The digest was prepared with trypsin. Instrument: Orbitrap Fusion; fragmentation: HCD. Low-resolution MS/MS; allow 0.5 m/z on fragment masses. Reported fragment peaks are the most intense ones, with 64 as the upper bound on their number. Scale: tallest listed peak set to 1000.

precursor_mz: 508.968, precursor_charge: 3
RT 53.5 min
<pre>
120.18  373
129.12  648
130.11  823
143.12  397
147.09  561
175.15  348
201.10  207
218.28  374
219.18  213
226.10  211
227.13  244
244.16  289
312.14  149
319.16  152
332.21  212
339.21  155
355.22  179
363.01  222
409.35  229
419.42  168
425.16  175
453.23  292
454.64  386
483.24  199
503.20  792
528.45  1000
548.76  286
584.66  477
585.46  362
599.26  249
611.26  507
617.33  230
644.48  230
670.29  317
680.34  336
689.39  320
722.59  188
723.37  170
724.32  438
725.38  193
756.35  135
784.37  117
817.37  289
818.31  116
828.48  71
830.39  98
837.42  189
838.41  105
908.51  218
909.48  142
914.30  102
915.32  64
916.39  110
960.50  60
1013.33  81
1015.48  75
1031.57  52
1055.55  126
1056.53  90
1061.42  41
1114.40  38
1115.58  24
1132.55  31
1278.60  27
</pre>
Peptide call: QDIIFAILKQHAK
Match confidence: firm, 99%
Modified residues: none
Monoisotopic mass: 1523.8824 Da
Share of listed intensity explained: 59%
Backbone bonds with an ion: 11 of 12
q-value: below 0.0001
Neutral mass: 1523.882 Da
Residues whose order the peaks leave open: Q1-D2
Peak identities:
* 147.09 = y1
* 218.28 = y2
* 355.22 = y3
* 483.24 = y4
* 611.26 = y5
* 724.32 = y6
* 363.01 = y6^2
* 837.42 = y7
* 419.42 = y7^2
* 908.51 = y8
* 454.64 = y8^2
* 1055.55 = y9
* 528.45 = y9^2
* 584.66 = y10^2
* 244.16 = b2
* 617.33 = b5
* 129.12 = y1-H2O
* 201.10 = y2-NH3
* 226.10 = b2-H2O
* 227.13 = b2-NH3
* 339.21 = b3-H2O
* 453.23 = b4-NH3
* 599.26 = b5-H2O
* 503.20 = p-H2O^3
* 120.18 = imm F
* 725.38 = y6+i
* 838.41 = y7+i
* 909.48 = y8+i
* 1056.53 = y9+i